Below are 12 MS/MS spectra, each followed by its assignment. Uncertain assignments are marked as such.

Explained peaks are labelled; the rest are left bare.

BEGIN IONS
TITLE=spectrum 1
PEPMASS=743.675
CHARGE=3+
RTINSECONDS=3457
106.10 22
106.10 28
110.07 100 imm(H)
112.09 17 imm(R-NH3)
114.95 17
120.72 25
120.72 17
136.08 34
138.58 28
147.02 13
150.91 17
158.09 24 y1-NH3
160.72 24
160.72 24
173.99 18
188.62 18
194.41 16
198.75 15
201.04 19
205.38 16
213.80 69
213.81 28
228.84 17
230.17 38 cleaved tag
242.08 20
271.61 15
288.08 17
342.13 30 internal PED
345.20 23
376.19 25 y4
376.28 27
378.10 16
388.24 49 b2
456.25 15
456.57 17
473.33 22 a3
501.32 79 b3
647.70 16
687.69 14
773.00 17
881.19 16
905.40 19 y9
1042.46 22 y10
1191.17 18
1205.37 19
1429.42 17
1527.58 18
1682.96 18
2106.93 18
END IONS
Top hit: [+229.1629]-SALPEDSEEHAAEEEGSGR (high)

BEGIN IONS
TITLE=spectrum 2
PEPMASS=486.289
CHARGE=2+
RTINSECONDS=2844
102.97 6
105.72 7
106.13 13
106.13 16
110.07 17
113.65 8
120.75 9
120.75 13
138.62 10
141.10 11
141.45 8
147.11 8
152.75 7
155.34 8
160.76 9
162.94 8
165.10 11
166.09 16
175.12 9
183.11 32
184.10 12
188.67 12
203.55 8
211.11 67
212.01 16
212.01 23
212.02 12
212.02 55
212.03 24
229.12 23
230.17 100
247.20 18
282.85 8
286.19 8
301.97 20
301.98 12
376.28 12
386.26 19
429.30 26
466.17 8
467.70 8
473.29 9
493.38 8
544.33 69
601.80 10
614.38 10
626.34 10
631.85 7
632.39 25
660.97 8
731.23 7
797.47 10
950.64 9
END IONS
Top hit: no peptide assigned

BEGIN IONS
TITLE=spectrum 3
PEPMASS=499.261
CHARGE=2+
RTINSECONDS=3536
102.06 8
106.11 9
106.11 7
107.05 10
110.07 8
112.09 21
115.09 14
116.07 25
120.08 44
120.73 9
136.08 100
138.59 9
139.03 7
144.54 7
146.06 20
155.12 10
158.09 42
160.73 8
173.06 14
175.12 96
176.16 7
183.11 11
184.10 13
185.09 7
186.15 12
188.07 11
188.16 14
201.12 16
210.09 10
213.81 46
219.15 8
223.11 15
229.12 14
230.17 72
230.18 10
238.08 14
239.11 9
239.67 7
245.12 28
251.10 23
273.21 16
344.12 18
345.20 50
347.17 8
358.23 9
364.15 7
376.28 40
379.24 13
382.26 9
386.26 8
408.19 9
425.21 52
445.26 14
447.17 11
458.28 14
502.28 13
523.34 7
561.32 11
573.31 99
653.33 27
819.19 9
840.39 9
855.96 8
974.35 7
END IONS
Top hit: unknown

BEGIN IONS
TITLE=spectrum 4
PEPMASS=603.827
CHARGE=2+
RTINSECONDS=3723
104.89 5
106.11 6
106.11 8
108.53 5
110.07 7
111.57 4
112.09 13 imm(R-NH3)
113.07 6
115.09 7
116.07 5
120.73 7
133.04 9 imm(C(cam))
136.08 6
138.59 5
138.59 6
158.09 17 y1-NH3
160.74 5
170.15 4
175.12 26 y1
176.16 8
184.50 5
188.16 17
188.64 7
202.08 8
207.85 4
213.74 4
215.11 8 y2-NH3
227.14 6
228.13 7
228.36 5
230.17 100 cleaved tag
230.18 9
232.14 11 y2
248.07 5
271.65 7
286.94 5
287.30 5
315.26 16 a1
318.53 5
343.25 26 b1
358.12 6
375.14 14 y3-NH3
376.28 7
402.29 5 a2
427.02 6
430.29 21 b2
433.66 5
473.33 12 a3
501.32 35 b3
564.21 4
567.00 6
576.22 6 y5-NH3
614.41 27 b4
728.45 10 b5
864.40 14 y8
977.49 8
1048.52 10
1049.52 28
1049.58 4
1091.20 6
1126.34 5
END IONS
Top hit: [+229.1629]-LSAINSC[+57.0215]GR (high)

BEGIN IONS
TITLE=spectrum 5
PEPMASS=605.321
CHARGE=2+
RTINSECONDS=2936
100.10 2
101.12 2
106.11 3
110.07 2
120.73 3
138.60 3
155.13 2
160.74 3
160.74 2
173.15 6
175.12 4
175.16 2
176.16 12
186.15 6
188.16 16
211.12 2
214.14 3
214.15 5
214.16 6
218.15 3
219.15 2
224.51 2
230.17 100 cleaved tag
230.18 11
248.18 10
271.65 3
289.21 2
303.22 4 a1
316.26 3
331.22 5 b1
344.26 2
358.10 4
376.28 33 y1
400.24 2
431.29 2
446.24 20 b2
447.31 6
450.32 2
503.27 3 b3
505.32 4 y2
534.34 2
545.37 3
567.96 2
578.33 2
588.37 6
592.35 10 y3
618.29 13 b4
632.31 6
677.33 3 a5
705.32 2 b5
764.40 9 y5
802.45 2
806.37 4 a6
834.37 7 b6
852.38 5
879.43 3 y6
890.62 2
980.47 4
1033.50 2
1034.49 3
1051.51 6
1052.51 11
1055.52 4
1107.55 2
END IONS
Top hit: [+229.1629]-TDGDSEK[+229.1629] (high)

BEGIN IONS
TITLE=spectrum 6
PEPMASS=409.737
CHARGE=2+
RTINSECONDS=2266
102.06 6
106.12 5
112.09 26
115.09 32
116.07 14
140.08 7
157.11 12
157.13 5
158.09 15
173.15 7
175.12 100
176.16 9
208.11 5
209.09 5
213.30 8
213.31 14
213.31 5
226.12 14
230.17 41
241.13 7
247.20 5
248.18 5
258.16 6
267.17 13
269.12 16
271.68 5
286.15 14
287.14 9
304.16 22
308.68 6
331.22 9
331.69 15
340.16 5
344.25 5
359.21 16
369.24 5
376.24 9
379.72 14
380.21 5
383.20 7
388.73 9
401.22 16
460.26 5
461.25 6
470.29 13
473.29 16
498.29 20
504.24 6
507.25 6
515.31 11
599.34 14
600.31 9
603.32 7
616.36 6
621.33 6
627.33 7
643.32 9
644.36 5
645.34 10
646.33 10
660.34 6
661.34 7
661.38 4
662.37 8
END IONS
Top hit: unidentified

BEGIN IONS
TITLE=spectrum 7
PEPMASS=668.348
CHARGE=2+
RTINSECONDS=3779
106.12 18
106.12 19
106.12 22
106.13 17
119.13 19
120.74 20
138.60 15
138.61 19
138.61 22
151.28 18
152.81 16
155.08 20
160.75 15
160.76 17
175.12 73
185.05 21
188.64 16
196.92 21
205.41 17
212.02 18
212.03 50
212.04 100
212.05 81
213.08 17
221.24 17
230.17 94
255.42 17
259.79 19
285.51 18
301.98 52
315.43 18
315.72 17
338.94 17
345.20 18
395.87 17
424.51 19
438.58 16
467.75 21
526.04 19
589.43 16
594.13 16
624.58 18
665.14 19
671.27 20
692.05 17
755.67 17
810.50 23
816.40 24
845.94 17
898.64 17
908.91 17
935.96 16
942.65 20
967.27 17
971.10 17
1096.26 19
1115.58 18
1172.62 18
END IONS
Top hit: unassigned

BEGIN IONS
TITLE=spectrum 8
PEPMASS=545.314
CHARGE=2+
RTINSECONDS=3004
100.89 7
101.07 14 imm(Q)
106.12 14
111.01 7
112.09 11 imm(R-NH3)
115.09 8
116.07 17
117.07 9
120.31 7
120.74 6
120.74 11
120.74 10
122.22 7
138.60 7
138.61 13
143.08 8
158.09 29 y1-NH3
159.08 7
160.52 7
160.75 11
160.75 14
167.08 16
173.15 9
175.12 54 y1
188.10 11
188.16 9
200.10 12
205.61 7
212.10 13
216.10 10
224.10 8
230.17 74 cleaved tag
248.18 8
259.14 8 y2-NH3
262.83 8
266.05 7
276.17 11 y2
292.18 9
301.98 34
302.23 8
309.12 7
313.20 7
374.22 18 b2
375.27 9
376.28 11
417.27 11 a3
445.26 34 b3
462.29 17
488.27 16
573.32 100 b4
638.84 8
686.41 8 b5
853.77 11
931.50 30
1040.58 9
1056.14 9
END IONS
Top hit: [+229.1629]-GSAQLQTR (high)

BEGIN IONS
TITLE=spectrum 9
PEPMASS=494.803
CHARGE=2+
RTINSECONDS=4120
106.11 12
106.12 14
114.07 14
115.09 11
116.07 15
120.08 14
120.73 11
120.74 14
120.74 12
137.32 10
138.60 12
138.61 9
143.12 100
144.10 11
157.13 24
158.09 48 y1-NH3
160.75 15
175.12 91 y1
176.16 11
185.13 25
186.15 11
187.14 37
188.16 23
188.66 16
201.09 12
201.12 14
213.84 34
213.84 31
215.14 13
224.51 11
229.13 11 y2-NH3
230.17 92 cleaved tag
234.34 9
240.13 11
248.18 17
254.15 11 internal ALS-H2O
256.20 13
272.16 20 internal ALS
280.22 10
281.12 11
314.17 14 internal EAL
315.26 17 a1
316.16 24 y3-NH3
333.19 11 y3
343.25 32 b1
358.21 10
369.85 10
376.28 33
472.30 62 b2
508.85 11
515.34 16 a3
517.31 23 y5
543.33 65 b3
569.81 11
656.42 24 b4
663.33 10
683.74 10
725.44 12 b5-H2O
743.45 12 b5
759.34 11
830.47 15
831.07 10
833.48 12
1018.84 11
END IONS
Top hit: [+229.1629]-LEALSAR (moderate)

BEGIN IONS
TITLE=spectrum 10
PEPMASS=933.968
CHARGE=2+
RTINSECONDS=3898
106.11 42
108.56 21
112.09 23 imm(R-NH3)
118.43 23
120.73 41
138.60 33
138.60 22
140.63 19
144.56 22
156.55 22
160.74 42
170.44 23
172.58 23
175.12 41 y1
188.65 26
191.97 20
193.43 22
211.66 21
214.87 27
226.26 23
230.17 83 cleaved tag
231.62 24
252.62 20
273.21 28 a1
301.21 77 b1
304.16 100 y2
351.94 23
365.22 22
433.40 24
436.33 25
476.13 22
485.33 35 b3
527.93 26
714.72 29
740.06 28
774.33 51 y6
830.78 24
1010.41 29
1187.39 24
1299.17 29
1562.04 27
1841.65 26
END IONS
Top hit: [+229.1629]-AIAVEPAPDPEEDER (moderate)

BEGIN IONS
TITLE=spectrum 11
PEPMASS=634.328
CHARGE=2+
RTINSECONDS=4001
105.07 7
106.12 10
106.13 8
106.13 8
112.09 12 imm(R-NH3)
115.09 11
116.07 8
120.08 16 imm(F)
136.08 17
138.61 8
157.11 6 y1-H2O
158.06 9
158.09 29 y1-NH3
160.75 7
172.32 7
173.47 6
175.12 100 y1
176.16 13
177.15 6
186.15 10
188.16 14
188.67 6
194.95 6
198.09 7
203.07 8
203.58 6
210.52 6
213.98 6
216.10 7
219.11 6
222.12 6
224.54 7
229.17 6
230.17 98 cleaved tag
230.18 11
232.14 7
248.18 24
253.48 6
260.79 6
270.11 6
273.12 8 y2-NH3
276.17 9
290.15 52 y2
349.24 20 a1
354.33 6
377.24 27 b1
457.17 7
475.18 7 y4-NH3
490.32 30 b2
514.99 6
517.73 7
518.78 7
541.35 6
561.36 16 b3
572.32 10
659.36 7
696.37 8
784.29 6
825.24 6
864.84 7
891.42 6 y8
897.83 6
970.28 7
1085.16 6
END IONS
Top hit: [+229.1629]-FLASQSDDR (moderate)

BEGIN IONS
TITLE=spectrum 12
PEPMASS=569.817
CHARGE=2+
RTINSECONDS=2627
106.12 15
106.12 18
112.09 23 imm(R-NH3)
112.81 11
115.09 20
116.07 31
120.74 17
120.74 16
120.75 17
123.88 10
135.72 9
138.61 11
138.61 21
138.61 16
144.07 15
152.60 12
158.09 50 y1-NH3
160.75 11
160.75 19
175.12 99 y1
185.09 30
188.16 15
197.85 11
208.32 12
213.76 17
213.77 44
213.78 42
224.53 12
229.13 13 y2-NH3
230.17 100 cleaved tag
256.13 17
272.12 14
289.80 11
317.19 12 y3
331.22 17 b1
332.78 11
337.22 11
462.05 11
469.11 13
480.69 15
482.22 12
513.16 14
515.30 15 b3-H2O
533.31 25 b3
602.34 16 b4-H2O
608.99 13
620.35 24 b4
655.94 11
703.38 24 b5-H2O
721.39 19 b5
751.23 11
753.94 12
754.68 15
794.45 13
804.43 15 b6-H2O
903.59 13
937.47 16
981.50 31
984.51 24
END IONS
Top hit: [+229.1629]-TTTSTTAAR (moderate)

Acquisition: Derived from Drosophila melanogaster. The sample: material: whole embryos; time: 3-5 h after egg laying (post-MZT); extract: iPOND streptavidin pull-down of EdU-labelled nascent chromatin; multiplexed conditions: EdU pulse and thymidine chase replicates. Enzyme: trypsin. Frag. method: HCD.